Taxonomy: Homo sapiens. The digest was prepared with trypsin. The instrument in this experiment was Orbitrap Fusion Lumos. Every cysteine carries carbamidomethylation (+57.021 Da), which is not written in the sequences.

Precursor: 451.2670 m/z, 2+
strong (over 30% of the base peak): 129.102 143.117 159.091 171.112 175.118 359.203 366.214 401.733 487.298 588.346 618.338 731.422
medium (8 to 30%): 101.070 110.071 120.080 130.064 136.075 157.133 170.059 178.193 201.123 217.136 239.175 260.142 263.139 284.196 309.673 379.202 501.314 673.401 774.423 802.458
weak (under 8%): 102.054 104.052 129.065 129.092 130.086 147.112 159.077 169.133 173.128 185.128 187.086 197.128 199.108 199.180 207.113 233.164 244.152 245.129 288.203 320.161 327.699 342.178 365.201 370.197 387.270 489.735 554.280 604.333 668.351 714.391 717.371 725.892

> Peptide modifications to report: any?
No, none.

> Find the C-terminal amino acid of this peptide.
Arginine [R].

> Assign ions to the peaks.
618.338 (y5), 359.203 (y3), 731.422 (y6), 401.733 (y7++), 487.298 (y4), 171.112 (b2), 366.214 (y6++), 143.117 (a2), 175.118 (y1), 284.196 (b3), 802.458 (y7), 157.133 (int AL-CO), 309.673 (y5++), 217.136 (int LM-CO), 260.142 (int MK), 185.128 (int AL), 342.178 (y3-NH3), 244.152 (y4++), 104.052 (imm(M)), 714.391 (y6-NH3), 245.129 (int LM)

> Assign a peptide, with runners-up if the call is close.
VALMKPSR
Reliability: 99%
Other contenders: none in contention

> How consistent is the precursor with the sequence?
The deviation from the calculated m/z of 451.2680 is -2.3 ppm.

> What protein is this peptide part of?
Annexin A5 (ANXA5, P08758), residues 82 to 89.

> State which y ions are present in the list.
y1, y3, y4, y5, y6 and y7.

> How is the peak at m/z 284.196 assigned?
The peak at m/z 284.196 is b3: the first 3 residues (VAL), charge 1+.